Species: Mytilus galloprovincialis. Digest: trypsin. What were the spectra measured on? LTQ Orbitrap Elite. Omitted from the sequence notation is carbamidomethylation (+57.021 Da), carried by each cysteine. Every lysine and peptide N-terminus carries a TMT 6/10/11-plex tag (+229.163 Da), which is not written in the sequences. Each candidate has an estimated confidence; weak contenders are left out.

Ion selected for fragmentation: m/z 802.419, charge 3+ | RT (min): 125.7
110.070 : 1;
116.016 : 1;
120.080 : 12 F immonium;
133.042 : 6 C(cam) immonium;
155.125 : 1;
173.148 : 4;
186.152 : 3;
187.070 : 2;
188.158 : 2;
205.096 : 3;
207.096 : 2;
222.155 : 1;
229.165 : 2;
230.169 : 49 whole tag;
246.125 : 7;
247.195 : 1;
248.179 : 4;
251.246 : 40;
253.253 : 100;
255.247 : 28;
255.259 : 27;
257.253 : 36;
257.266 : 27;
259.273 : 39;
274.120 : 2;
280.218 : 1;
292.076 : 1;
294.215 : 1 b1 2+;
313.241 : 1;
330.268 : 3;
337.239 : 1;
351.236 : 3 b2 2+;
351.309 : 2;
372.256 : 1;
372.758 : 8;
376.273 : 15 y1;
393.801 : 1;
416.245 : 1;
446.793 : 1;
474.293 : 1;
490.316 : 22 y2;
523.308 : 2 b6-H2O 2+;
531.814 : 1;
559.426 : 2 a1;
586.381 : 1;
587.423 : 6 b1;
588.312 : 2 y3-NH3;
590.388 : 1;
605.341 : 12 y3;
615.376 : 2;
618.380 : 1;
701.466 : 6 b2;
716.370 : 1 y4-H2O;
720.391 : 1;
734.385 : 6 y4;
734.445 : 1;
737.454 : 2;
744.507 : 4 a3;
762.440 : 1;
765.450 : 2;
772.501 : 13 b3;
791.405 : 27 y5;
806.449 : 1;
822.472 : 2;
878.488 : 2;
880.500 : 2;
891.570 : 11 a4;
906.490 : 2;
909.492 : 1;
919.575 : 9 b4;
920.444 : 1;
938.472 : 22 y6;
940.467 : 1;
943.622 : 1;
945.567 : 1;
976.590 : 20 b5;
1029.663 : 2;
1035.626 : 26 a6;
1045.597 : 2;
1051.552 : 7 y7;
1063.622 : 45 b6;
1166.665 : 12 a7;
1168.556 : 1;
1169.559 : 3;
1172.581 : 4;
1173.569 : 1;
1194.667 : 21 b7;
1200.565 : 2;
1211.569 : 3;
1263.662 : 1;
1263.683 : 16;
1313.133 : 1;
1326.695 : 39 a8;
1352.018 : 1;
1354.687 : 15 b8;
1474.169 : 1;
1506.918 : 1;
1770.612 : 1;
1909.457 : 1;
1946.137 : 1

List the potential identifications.
1. KNAFGSMCIFGEDNK: very strong, 99%

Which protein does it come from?
Elongation factor 1-gamma (MGAL_10B038562, A0A8B6FH66), residues 341 to 355.